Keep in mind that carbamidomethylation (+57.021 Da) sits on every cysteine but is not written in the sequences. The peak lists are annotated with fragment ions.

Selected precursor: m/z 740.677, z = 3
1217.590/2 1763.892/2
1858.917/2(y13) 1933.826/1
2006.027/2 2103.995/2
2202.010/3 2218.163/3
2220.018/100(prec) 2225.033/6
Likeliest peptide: DDMEK[hydroxyisobutyryl]IWHHTFYNELR
Assignment confidence: 0.25
Close rivals: nothing close

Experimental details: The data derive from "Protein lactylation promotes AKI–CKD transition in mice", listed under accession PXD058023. The biological material was derived from Mus musculus. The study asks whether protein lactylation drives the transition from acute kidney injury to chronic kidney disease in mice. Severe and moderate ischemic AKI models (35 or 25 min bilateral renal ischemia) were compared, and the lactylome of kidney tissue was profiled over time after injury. Sample conditions: material: kidney. Proteins were cut into peptides with trypsin. MS instrument: timsTOF Pro. Peaks come from MaxQuant's processed lists, in which most multiply charged fragments are given as 1+.